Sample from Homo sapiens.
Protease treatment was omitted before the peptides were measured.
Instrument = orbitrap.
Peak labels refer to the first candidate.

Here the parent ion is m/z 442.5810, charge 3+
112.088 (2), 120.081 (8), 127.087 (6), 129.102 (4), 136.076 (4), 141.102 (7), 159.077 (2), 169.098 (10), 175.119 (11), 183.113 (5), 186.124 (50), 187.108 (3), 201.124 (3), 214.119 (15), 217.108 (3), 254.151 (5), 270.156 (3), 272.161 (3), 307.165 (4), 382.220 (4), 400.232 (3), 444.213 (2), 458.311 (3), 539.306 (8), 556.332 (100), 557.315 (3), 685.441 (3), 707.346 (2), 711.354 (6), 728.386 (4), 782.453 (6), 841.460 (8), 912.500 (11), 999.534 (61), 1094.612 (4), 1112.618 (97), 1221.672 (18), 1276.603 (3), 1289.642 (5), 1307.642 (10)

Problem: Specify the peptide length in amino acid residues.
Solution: 12 amino acid residues.

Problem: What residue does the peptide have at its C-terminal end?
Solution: R, that is, arginine.

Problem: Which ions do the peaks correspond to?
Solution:
y_1	175.119
y_4	556.332
y_6	728.386
y_7	841.460
y_8	912.500
y_9	999.534
y_10	1112.618
b_2	214.119
y_4-NH3	539.306
y_4-NH3++	270.156
y_6-NH3	711.354
y_10-H2O	1094.612
a_2	186.124
int(SA)	159.077
int(IS-H2O)	183.113
int(IS)	201.124
int(ISA-H2O)	254.151
int(ISA)	272.161
int(PQR)	382.220
imm. R-NH3	112.088

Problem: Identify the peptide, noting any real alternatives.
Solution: NVISALGDPQRR
Probability correct: 99%

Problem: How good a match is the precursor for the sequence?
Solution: The m/z should be 442.5810 in theory, so the error is 0.0 ppm.

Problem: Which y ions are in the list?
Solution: y1, y4, y6, y7, y8, y9 and y10.

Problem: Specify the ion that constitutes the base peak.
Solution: The peak at m/z 556.332 belongs to y_4, i.e. the last 4 residues (PQRR), charge 1+.

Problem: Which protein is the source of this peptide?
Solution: Kinesin-like protein KIF7 (KIF7, Q2M1P5), residues 284 to 295.